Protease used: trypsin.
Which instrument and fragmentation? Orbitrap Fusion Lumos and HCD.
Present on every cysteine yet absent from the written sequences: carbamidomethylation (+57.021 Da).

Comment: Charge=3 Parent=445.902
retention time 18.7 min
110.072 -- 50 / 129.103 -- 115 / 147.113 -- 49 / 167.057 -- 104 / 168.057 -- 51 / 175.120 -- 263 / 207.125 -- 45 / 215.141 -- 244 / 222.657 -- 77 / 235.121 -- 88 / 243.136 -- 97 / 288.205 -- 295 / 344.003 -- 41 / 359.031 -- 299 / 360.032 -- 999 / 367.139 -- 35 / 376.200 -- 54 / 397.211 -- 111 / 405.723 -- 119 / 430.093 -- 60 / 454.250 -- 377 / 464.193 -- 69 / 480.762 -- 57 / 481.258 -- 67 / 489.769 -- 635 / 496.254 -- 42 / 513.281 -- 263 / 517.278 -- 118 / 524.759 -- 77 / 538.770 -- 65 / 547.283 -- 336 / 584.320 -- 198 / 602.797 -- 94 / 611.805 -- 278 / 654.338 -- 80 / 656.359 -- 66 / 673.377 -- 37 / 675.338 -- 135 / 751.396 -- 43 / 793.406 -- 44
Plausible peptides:
1. LQ[+0.9840]DAPHNDLRR [99%]
Mods: deamidation on Q2 | Molecular formula: C55H90N20O19 | Matched intensity: 52% | Cleavages seen: 8 of 10 | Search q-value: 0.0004 | Measured neutral mass: 1334.684 Da
Peaks accounted for:
110.072 -- 50 "H immonium" / 129.103 -- 115 "?" / 147.113 -- 49 "?" / 167.057 -- 104 "?" / 168.057 -- 51 "?" / 175.120 -- 263 "y1" / 207.125 -- 45 "int. PH-CO" / 215.141 -- 244 "a2" / 222.657 -- 77 "y3 2+" / 235.121 -- 88 "int. PH" / 243.136 -- 97 "b2" / 288.205 -- 295 "?" / 344.003 -- 41 "?" / 359.031 -- 299 "?" / 360.032 -- 999 "?" / 367.139 -- 35 "int. HND" / 376.200 -- 54 "?" / 397.211 -- 111 "y6-NH3 2+" / 405.723 -- 119 "y6 2+" / 430.093 -- 60 "?" / 454.250 -- 377 "y7 2+" / 464.193 -- 69 "int. PHND" / 480.762 -- 57 "y8-H2O 2+" / 481.258 -- 67 "y8-NH3 2+" / 489.769 -- 635 "y8 2+" / 496.254 -- 42 "?" / 513.281 -- 263 "?" / 517.278 -- 118 "?" / 524.759 -- 77 "?" / 538.770 -- 65 "y9-NH3 2+" / 547.283 -- 336 "y9 2+" / 584.320 -- 198 "?" / 602.797 -- 94 "y10-H2O 2+" / 611.805 -- 278 "y10 2+" / 654.338 -- 80 "?" / 656.359 -- 66 "y5-NH3" / 673.377 -- 37 "y5" / 675.338 -- 135 "?" / 751.396 -- 43 "?" / 793.406 -- 44 "y6-NH3"